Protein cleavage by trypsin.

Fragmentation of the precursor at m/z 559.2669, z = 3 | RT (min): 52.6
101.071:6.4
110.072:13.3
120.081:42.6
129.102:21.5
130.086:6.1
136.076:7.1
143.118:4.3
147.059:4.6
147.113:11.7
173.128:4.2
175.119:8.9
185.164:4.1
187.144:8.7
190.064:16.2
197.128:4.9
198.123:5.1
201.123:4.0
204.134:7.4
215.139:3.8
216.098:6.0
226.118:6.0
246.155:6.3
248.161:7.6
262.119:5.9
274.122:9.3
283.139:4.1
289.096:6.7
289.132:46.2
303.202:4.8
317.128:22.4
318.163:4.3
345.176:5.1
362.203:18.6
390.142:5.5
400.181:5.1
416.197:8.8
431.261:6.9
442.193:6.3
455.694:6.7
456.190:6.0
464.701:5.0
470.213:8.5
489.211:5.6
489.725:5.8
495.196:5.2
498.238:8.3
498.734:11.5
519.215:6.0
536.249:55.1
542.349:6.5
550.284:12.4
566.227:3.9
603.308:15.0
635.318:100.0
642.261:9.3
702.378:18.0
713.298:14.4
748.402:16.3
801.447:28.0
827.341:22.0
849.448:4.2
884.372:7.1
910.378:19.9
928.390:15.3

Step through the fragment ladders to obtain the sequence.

Precursor m/z 559.2669, charge 3+, neutral mass 1674.779 Da.

y-ion ladder, read starting at the C-terminus, from H2O plus a proton (19.018):
y1 147.113: +128.095 = K
y2 248.161: +101.048 = T
y3 362.203: +114.042 = N
y(n) 536.249: +174.046 = a gap consistent with S + S
y(n) 635.318: +99.069 = V
y(n) 748.402: +113.084 = L/I
y(n) 849.448: +101.046 = T
The gap from the last y ion to the whole peptide (MH+) is 826.34, which corresponds to a stretch that the mass alone does not identify

With a proton (1.007) as the starting point, the b ladder from the N-terminus reads:
b2 262.119: +261.112 = a gap that may be F + N (this step gives no order)
b4 470.213: +208.094 = a gap that may be A + H (this step gives no order)
b6 642.261: +172.048 = a gap that may be D + G (this step gives no order)
b7 713.298: +71.037 = A
b8 827.341: +114.043 = N
b9 928.390: +101.049 = T

Result: [261.112 Da][208.094 Da][172.048 Da]ANTLV[174.046 Da]NTK, incomplete where a mass is shown. Read L as L or I.

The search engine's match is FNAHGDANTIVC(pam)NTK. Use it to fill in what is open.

261.112 = FN (calculated 261.111)
208.094 = AH (calculated 208.096)
172.048 = GD (calculated 172.048)
174.046 = C(pam) (calculated 174.046)
Calculated mass 1674.778 Da; observed 1674.779 Da.

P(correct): 90%
Explained peaks:
635.32 y_5
536.25 y_4
120.08 imm F
827.34 b_8
129.10 y_1-H2O
910.38 b_9-H2O
362.20 y_3
748.40 y_6
928.39 b_9
713.30 b_7
110.07 imm H
147.11 y_1
274.12 int(VC(pam))
642.26 b_6
187.14 int(TI-CO)
470.21 b_4
248.16 y_2
455.69 b_9-H2O^2+
289.10 int(C(pam)N)
130.09 y_1-NH3
216.10 int(NT)
456.19 b_9-NH3^2+
262.12 b_2
489.21 int(VC(pam)NT)
390.14 int(C(pam)NT)
345.18 y_3-NH3
464.70 b_9^2+
197.13 int(TI-H2O)
318.16 y_5^2+
849.45 y_7
215.14 int(TI)